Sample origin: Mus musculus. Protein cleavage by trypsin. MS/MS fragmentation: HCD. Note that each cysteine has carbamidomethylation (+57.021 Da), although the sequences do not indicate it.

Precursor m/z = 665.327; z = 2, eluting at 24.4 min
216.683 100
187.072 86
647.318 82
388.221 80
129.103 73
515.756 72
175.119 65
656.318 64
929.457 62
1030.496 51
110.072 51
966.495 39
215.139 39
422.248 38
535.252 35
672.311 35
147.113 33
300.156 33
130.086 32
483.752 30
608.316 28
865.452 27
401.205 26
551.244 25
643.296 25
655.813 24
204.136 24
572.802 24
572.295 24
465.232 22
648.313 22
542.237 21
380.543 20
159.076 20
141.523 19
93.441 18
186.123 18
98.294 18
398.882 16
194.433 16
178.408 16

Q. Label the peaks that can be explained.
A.
- 147.11: y1 +K
- 204.14: y2 +G
- 388.22: y4 +PS
- 535.25: y5 +M(+15.99)
- 672.31: y6 +H
- 929.46: y9 +GTV
- 465.23: y9++
- 1030.50: y10 +T
- 515.76: y10++
- 572.30: y11++ +I
- 187.07: b2 +GE
- 300.16: b3 +I
- 401.21: b4 +T
- 129.10: y1-H2O
- 130.09: y1-NH3
- 186.12: y2-H2O
- 608.32: y6-CH4SO
- 865.45: y9-CH4SO
- 483.75: y10-CH4SO++
- 159.08: a2
- 656.32: precursor-H2O++
- 215.14: internal IT
- 110.07: imm H

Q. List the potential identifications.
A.
#1 GEITGTVHM(+15.99)PSGK [confident]

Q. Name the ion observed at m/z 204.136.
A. The peak at m/z 204.136 is assigned to y2, which represents the last 2 residues (GK), charge 1+.